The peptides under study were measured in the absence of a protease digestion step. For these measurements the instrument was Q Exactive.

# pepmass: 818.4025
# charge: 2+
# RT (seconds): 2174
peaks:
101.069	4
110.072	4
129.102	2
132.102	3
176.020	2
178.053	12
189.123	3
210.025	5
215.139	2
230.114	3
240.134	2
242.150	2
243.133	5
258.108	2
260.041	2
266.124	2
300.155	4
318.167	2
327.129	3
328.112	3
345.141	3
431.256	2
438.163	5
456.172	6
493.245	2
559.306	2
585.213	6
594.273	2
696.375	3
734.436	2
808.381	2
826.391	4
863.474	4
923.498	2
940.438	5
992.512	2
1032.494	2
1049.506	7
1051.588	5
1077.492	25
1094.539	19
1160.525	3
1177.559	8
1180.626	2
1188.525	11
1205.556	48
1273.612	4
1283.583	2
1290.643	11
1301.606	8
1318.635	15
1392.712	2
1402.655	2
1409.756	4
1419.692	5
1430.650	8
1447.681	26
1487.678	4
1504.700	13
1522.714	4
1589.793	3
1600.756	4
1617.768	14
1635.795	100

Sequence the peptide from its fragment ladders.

The 2+ precursor at m/z 818.4025 corresponds to a neutral mass of 1634.790 Da.

For the y series, read from the C-terminus and start from water plus a proton (19.018):
y1 132.102: +113.084 = L/I
y2 189.123: +57.021 = G
y3 318.167: +129.044 = E
y4 431.256: +113.089 = L/I
y5 559.306: +128.050 = Q
y6 696.375: +137.069 = H
y8 923.498: +227.123 = a gap (could be A + R, or L/I + N, or Q + V, in either order)
y9 1051.588: +128.090 = K
y10 1180.626: +129.038 = E
Last y ion to whole peptide (MH+): 455.17 = residues not identified by this step

Series: b; read from: N-terminus; start: a proton (1.007):
b 328.112: +327.105 = residues not identified by this step
b 456.172: +128.060 = Q
b 585.213: +129.041 = E
b 826.391: +241.178 = a gap (could be K + L/I, in either order)
b 940.438: +114.047 = N
b 1077.492: +137.054 = H
b 1205.556: +128.064 = Q
b 1318.635: +113.079 = L/I
b 1447.681: +129.046 = E
b 1504.700: +57.019 = G
Gap from the last b ion to MH+ - H2O: 113.09 = L/I

Across the two ladders, b 826.391 to the complement of y 923.498: 113.08 = L/I

Putting the steps together: (327.105 Da)QEKLNHQLEGL. This is not a full sequence. Mass does not tell L from I, so L stands for either.

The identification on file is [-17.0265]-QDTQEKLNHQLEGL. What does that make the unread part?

327.105 Da is [-17.0265]-QDT, whose residues add up to 327.107.
Total: 1634.790 Da calculated, 1634.790 Da from the precursor.

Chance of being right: 0.99
Identified fragments: 132.102: y1, 189.123: y2, 318.167: y3, 431.256: y4, 559.306: y5, 696.375: y6, 923.498: y8, 1051.588: y9, 1180.626: y10, 1409.756: y12, 328.112: b3, 456.172: b4, 585.213: b5, 826.391: b7, 940.438: b8, 1077.492: b9, 1205.556: b10, 1318.635: b11, 1447.681: b12, 1504.700: b13, 300.155: y3-H2O, 1392.712: y12-NH3, 438.163: b4-H2O, 808.381: b7-H2O, 1188.525: b10-NH3, 594.273: b10-H2O^2, 1301.606: b11-NH3, 1430.650: b12-NH3, 1487.678: b13-NH3, 1049.506: a9, 1177.559: a10, 1290.643: a11, 1419.692: a12, 1635.795: p, 215.139: int. LE-CO, 230.114: int. TQ, 242.150: int. QL, 243.133: int. LE, 258.108: int. QE, 266.124: int. HQ, 327.129: int. DTQ-H2O, 345.141: int. DTQ, 110.072: imm. H